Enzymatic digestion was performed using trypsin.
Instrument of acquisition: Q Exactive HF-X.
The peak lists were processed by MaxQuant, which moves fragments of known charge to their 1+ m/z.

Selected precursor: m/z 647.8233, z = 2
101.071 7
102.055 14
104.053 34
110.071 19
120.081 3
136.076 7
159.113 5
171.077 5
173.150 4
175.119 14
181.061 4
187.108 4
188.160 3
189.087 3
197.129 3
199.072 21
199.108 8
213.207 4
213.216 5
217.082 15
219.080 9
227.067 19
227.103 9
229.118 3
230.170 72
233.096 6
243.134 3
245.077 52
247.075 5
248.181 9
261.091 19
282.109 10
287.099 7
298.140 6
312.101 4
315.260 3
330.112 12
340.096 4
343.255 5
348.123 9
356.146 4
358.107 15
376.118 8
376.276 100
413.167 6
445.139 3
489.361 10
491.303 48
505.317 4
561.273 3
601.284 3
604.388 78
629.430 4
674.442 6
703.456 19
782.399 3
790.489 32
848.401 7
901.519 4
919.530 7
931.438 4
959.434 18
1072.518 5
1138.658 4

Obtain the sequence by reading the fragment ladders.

Precursor m/z 647.8233 at 2+ works out to 1293.632 Da neutral mass.

Start at 19.018 (water plus a proton) and follow the y series from the C-terminus:
y1 376.276: +357.258 = K(+229.16)
y2 491.303: +115.027 = D
y3 604.388: +113.085 = L/I
y4 703.456: +99.068 = V
y5 790.489: +87.033 = S
y6 919.530: +129.041 = E
End of the y ladder to MH+: 375.11 = an unread stretch

In the b series, reading runs from the N-terminus and begins at a proton (1.007):
b2 245.077: +244.070 = a gap that may be D + E, or M(+15.99) + P (this step gives no order)
b3 376.118: +131.041 = M

These steps get as far as [244.070]MESVLDK[TMT6plex], leaving the gaps open. I and L are not distinguished.

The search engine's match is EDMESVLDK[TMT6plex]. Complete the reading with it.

ED accounts for the 244.070 gap (calc. 244.070).
Its calculated mass is 1293.633 Da, and the precursor gives 1293.632.

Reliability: 99%
Matched peaks:
y1: 376.28
y3: 604.39
tag ion: 230.17
b2: 245.08
y2: 491.30
imm(M): 104.05
y5: 790.49
y4: 703.46
internal ME: 261.09
b2-H2O: 227.07
a2: 217.08
b3-H2O: 358.11
a1: 102.06
internal DM-CO: 219.08
a3: 348.12
b3: 376.12
y6: 919.53
internal ME-CO: 233.10
internal DM: 247.08
internal SV-CO: 159.11
y6-H2O: 901.52
internal SV: 187.11
internal LD: 229.12